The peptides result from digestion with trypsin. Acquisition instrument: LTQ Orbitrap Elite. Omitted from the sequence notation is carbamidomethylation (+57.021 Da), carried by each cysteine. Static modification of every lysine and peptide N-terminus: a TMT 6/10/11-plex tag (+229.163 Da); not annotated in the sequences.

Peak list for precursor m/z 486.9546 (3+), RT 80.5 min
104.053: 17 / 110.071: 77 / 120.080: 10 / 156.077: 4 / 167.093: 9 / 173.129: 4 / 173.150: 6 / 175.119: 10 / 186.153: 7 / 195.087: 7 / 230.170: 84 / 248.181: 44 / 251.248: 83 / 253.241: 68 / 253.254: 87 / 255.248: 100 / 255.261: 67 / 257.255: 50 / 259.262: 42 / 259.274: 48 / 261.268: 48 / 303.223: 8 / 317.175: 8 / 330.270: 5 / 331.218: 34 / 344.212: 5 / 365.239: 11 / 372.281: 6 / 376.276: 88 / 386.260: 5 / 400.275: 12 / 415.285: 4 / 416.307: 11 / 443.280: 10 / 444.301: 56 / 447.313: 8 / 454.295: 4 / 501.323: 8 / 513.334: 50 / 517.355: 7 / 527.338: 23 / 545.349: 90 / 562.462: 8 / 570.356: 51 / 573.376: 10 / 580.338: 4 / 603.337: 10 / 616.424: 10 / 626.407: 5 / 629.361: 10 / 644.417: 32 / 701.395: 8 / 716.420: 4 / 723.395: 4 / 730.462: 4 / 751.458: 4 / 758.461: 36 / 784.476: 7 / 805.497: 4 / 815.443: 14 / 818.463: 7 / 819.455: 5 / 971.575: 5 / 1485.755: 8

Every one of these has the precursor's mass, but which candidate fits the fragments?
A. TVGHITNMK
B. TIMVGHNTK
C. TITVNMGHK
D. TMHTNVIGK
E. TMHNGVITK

Selected: C, TITVNMGHK. Ion types: b and y; matched: 2 for A, 3 for B, 10 for C, 2 for D and 2 for E.

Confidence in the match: 0.99
Annotated peaks:
m/z 104.05: imm M
m/z 110.07: imm H
m/z 230.17: whole tag
m/z 303.22: a1
m/z 331.22: b1
m/z 376.28: y1
m/z 416.31: a2
m/z 444.30: b2
m/z 513.33: y2
m/z 517.36: a3
m/z 527.34: b3-H2O
m/z 545.35: b3
m/z 570.36: y3
m/z 616.42: a4
m/z 626.41: b4-H2O
m/z 644.42: b4
m/z 701.40: y4
m/z 730.46: a5
m/z 758.46: b5
m/z 815.44: y5